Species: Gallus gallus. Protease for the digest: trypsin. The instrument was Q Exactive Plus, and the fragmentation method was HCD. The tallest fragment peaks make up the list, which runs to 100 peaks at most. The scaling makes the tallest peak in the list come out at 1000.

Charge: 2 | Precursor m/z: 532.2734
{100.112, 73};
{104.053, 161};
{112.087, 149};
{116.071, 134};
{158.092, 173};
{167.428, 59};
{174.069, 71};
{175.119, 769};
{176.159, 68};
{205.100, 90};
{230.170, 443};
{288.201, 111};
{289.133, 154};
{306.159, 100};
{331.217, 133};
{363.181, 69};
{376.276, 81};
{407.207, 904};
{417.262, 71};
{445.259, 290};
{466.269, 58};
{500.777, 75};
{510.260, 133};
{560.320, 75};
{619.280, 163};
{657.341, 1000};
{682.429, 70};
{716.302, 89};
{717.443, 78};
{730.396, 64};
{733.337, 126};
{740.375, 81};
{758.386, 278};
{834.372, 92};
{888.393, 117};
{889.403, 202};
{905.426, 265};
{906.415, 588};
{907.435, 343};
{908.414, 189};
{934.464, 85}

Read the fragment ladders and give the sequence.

Given a precursor m/z of 532.2734 and a charge of 2+, the neutral mass equals 1062.532 Da.

y ions in order from the C-terminus, measured from water plus a proton (19.018):
y1 175.119: +156.101 = R
y2 306.159: +131.040 = M
y3 407.207: +101.048 = T
y5 619.280: +212.073 = a gap that could be D + P
y6 733.337: +114.057 = N
Beyond the last y ion, up to the whole peptide (MH+): 330.20 = T with the terminal +229.16

b ladder (N-terminus first), start = proton (1.007):
b1 331.217: +330.210 = T with the terminal +229.16
b2 445.259: +114.042 = N
b4 657.341: +212.082 = a gap that could be D + P
b5 758.386: +101.045 = T
Subtract the last b ion from the whole peptide (MH+, less water): 287.14 = a gap that could be M + R, or T + W

From these steps alone: [TMT6plex]-TN(212.082 Da)TMR.

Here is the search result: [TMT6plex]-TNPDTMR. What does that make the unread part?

212.082: PD, 212.080 by calculation
Its calculated mass is 1062.533 Da, and the precursor gives 1062.532.

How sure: very high
Fragment annotation: 175.119 (y1+) | 306.159 (y2+) | 407.207 (y3+) | 619.280 (y5+) | 733.337 (y6+) | 331.217 (b1+) | 445.259 (b2+) | 657.341 (b4+) | 758.386 (b5+) | 158.092 (y1-NH3+) | 289.133 (y2-NH3+) | 716.302 (y6-NH3+) | 740.375 (b5-H2O+) | 417.262 (a2+) | 730.396 (a5+) | 104.053 (imm(M)) | 112.087 (imm(R-NH3)) | 230.170 (cleaved tag)